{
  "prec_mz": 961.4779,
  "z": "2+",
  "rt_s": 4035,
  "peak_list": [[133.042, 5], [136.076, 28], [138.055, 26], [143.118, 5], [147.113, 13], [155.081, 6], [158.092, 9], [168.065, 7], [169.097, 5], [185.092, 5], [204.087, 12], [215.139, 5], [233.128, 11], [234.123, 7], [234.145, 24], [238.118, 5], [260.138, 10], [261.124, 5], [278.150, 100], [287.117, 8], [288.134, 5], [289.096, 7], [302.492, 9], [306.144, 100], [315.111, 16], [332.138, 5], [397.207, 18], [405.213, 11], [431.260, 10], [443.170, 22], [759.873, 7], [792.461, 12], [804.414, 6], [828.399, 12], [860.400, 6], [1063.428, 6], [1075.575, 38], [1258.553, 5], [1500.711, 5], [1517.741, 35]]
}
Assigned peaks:
| m/z | ion |
|---|---|
| 147.113 | y1 |
| 431.260 | y4 |
| 792.461 | y7 |
| 1075.575 | y10 |
| 1517.741 | y14 |
| 306.144 | b2 |
| 405.213 | b3 |
| 1500.711 | y14-NH3 |
| 288.134 | b2-H2O |
| 278.150 | a2 |
| 155.081 | int(PG) |
| 215.139 | int(TL) |
| 289.096 | int(C[+57.0215]Q) |
| 315.111 | int(PGC[+57.0215]) |
| 443.170 | int(PGC[+57.0215]Q) |
| 133.042 | imm(C(cam)) |
Top candidate: [+57.0215]-TFVPGC[+57.0215]QPGEFTLGNIK - 0.40
Observed mass: 1920.941 Da

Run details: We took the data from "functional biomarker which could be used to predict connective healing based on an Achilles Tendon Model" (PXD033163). Sample origin: Homo sapiens. Tendon biopsies from patients with acute Achilles tendon rupture taken during surgical repair were profiled by label-free proteomics to find proteins prognostic of good versus poor 1-year patient-reported and functional outcome. The candidate eEF2 was then studied by gene silencing in fibroblasts. Sample conditions: material: Achilles tendon biopsy; clinical group: acute Achilles tendon rupture; method: C18 nanoLC, Q Exactive HF, data-dependent HCD. Protease: trypsin. Ion dissociation was performed by HCD.